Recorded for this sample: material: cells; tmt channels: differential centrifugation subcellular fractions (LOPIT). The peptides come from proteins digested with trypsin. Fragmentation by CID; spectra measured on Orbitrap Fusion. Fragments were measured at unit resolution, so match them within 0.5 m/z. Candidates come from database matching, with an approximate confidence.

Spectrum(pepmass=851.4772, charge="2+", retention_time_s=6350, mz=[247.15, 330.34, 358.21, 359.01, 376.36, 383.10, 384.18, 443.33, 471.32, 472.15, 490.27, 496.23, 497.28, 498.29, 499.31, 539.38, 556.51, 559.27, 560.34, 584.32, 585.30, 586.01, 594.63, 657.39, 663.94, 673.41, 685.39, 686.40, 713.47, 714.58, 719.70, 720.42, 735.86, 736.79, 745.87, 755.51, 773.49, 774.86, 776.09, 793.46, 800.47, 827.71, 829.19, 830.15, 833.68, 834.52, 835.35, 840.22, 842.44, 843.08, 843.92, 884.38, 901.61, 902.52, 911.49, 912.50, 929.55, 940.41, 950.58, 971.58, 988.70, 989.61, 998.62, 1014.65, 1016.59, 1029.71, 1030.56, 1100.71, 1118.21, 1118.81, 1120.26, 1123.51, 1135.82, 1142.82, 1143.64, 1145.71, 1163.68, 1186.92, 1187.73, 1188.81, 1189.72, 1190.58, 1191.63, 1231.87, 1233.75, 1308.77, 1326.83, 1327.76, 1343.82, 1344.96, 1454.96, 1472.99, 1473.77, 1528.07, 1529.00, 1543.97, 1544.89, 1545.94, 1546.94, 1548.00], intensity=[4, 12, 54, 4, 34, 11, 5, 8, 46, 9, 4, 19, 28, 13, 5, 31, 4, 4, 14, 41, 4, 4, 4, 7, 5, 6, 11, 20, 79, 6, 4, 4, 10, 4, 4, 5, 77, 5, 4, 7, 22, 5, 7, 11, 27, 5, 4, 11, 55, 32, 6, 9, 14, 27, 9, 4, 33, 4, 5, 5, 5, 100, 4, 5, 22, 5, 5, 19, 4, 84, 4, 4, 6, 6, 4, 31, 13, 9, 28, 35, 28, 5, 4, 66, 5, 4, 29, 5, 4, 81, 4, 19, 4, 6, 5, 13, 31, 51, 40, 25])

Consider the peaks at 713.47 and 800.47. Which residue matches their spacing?
Observed 87.00, residue mass 87.03, matched to serine (S).

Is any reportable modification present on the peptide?
Yep: a TMT 6/10/11-plex tag on the N-terminus and a TMT 6/10/11-plex tag on K10.

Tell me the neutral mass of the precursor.
1700.940 Da, which is the difference m/z − 1.00728 multiplied by 2.

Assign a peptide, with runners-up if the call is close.
[+229.1629]-QLLESESFYK[+229.1629]
Probability: 99%

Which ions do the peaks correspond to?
[(376.36, "y1"), (539.38, "y2"), (686.40, "y3"), (773.49, "y4"), (902.52, "y5"), (989.61, "y6"), (1231.87, "y8"), (1344.96, "y9"), (358.21, "b1"), (471.32, "b2"), (584.32, "b3"), (713.47, "b4"), (800.47, "b5"), (929.55, "b6"), (1016.59, "b7"), (1163.68, "b8"), (755.51, "y4-H2O"), (971.58, "y6-H2O"), (911.49, "b6-H2O"), (998.62, "b7-H2O"), (1145.71, "b8-H2O"), (1308.77, "b9-H2O"), (330.34, "a1"), (443.33, "a2"), (556.51, "a3"), (685.39, "a4"), (901.61, "a6"), (1326.83, "b9 or y9-H2O"), (842.44, "p-H2O 2+"), (359.01, "b1 isotope"), (472.15, "b2 isotope"), (585.30, "b3 isotope"), (714.58, "b4 isotope")]

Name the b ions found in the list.
b1, b2, b3, b4, b5, b6, b7 and b8.

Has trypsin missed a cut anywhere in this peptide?
The peptide contains none.

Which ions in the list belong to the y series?
y1, y2, y3, y4, y5, y6, y8 and y9.